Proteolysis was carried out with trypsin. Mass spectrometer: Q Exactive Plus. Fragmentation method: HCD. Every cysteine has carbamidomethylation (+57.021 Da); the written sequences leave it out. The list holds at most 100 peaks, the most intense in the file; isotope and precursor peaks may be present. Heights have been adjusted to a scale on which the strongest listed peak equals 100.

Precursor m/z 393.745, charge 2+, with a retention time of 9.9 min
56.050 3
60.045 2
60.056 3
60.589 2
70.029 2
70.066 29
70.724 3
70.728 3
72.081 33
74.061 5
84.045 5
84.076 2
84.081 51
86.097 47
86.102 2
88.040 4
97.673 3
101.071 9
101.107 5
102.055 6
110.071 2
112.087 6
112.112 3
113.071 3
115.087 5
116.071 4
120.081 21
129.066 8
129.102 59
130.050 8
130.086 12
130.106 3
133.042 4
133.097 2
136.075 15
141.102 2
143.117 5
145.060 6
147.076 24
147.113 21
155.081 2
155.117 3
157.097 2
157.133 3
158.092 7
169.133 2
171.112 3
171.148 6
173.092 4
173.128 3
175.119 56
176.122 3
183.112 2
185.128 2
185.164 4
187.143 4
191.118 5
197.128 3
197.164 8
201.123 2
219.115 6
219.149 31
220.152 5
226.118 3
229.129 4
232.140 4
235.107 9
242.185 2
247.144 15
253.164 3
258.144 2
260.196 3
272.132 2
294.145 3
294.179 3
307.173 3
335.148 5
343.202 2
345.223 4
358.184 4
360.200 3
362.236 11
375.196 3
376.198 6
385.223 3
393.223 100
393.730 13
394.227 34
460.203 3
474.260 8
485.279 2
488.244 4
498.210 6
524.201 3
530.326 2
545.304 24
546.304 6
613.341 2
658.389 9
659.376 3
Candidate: KLEAGIR (30%); else KIAQ[+0.9840]GIR (25%)
Different peptides fit this precursor.
Observed mass: 785.475 Da
Fragment assignments for the first candidate:
m/z 84.045: imm. E-H2O
m/z 84.081: imm. K-NH3
m/z 86.097: imm. L/I
m/z 101.107: a1
m/z 102.055: imm. E
m/z 112.087: imm. R-NH3
m/z 158.092: y1-NH3
m/z 175.119: y1
m/z 176.122: y1 isotope
m/z 242.185: b2
m/z 345.223: y3
m/z 545.304: y5
m/z 546.304: y5 isotope
m/z 658.389: y6